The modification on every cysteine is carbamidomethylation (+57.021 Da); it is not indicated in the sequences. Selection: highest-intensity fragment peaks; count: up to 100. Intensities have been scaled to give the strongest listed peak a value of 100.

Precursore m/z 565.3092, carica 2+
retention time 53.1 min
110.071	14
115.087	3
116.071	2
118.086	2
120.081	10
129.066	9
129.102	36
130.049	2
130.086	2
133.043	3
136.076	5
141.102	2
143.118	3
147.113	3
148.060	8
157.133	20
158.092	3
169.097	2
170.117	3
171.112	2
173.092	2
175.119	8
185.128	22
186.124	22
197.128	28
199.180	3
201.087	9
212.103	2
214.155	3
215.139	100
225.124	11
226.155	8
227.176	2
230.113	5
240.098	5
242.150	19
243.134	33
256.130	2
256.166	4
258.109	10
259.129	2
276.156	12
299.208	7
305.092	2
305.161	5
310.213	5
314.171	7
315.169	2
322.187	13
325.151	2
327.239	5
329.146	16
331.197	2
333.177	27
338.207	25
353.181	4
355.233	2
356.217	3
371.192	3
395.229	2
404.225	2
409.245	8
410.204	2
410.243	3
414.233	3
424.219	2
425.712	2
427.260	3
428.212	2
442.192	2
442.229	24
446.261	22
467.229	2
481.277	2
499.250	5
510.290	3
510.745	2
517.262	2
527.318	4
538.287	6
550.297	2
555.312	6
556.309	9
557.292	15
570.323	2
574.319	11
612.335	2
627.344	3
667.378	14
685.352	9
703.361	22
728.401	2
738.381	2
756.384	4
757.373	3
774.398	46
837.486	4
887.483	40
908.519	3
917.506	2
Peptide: EILAEQLGKE [99%]
Mods: none; Formula: C49H84N12O18; Theoretical neutral mass: 1128.6027 Da; Precursor mass error: +1.1 ppm; Intensity explained: 70%; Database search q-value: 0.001; Observed mass: 1128.604 Da
Assigned peaks: 130.049: y1-H2O | 143.118: internal-LG-CO | 148.060: y1 | 157.133: internal-LA-CO | 171.112: internal-LG | 173.092: internal-AE-CO | 185.128: internal-LA | 186.124: internal-GK | 199.180: internal-IL-CO | 201.087: internal-AE | 214.155: internal-QL-CO | 215.139: a2 | 225.124: b2-H2O | 227.176: internal-IL | 230.113: internal-EQ-CO | 240.098: internal-EQ-H2O | 242.150: internal-QL | 243.134: b2 | 258.109: internal-EQ | 259.129: y2-NH3 | 276.156: y2 | 299.208: internal-LGK | 314.171: internal-LAE | 315.169: y3-H2O | 329.146: internal-AEQ | 333.177: y3 | 338.207: b3-H2O | 353.181: internal-EQL-H2O | 356.217: b3 | 371.192: internal-EQL | 409.245: b4-H2O | 428.212: internal-EQLG | 442.229: internal-LAEQ | 446.261: y4 | 538.287: b5-H2O | 556.309: prec-H2O++ | 557.292: y5-NH3 | 574.319: y5 | 685.352: y6-H2O | 703.361: y6 | 756.384: y7-H2O | 757.373: y7-NH3 | 774.398: y7 | 887.483: y8

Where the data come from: Peptides were produced with trypsin as the protease. Instrument: Orbitrap Exploris 480; fragmentation: HCD.